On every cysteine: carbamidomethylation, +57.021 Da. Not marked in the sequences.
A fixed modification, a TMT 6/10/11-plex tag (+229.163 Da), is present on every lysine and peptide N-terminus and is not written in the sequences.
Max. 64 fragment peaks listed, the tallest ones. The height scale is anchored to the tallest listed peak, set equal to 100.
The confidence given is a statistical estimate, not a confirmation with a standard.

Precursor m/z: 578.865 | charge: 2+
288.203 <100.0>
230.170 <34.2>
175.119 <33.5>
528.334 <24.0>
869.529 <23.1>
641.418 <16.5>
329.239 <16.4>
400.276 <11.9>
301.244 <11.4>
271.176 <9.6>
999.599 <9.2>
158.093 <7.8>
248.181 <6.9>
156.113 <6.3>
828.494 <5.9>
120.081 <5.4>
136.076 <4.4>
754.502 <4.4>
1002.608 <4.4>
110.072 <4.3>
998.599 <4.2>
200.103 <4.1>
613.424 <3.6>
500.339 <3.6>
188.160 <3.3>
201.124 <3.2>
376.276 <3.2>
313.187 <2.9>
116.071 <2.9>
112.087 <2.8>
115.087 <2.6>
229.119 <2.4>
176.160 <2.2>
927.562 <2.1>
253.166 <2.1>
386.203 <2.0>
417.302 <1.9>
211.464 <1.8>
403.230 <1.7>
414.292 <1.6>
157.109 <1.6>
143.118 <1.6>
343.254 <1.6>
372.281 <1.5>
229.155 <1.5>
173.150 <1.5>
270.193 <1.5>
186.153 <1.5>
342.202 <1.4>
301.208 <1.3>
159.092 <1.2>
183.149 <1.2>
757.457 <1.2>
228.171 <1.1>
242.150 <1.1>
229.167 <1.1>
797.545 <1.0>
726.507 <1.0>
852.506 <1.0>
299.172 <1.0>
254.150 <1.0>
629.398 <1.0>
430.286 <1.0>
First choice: VAQLIDLR
Certainty: 0.99
Monoisotopic mass: 1155.7178 Da; Taxon: Synechococcus elongatus; Observed mass: 1155.715 Da; Residues the ladder does not order: none
Labelled peaks: 175.12 (y1) | 288.20 (y2) | 403.23 (y3) | 629.40 (y5) | 757.46 (y6) | 828.49 (y7) | 329.24 (b1) | 400.28 (b2) | 528.33 (b3) | 641.42 (b4) | 754.50 (b5) | 869.53 (b6) | 157.11 (y1-H2O) | 158.09 (y1-NH3) | 270.19 (y2-H2O) | 271.18 (y2-NH3) | 386.20 (y3-NH3) | 852.51 (b6-NH3) | 301.24 (a1) | 372.28 (a2) | 500.34 (a3) | 613.42 (a4) | 726.51 (a5) | 200.10 (int(AQ)) | 201.12 (int(ID-CO)) | 229.12 (int(ID)) | 242.15 (int(QL)) | 313.19 (int(AQL)) | 342.20 (int(LID)) | 112.09 (R-NH3 immonium) | 230.17 (intact tag)

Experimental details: Organism of origin: Synechococcus elongatus PCC 7942 = FACHB-805. Digestion: trypsin. MS/MS acquired on Q Exactive HF.